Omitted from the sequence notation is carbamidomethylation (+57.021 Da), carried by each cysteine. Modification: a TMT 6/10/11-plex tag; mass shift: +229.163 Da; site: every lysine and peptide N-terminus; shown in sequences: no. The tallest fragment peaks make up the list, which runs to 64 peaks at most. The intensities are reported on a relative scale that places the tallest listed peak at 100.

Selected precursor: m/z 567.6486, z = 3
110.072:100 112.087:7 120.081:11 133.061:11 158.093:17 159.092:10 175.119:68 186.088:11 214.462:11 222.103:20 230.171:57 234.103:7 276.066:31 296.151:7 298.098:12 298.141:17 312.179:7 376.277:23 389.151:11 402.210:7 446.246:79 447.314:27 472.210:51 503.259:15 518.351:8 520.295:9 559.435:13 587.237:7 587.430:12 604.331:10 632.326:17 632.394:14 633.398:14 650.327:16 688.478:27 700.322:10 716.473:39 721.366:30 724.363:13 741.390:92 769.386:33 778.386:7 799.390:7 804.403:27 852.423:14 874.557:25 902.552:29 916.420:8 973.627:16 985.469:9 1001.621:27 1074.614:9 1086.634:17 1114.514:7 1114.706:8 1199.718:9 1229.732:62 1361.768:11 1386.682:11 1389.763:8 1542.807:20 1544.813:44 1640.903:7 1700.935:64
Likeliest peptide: KEWVLDCHR
Confidence: secure, 99%
Precursor mass error: +0.3 ppm; Cleavages seen: 8 of 8; Protein match: DNA repair protein XRCC1 (XRCC1, P18887); Protein positions: 383-391; Precursor neutral mass: 1699.924 Da; Stretches of unproven order: none
Fragment annotation: {"110.07": "H immonium", "112.09": "R-NH3 immonium", "158.09": "y_1-NH3", "159.09": "W immonium", "175.12": "y_1", "230.17": "tag ion", "312.18": "y_2", "389.15": "int. LDC", "472.21": "y_3", "559.44": "a_1", "587.24": "y_4", "587.43": "b_1", "688.48": "a_2", "700.32": "y_5", "716.47": "b_2", "799.39": "y_6", "874.56": "a_3", "902.55": "b_3", "973.63": "a_4", "985.47": "y_7", "1001.62": "b_4", "1114.51": "y_8", "1114.71": "b_5", "1229.73": "b_6", "1361.77": "a_7", "1389.76": "b_7", "1700.94": "parent"}

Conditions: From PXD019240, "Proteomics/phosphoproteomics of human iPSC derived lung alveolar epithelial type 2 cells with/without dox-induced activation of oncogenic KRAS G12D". The sample was prepared from Homo sapiens. Conditions of this sample: strain: iPSC line with NKX2-1 GFP and SFTPC tdTomato reporters; material: iPSC-derived alveolar epithelial type 2 cells; genotype: doxycycline-inducible KRAS G12D in AAVS1; extract: whole proteome; tmt mix: doxycycline vs vehicle. Digestion protease: trypsin. The data come from Q Exactive HF-X. Charge deconvolution was applied to those fragments whose charge was readable.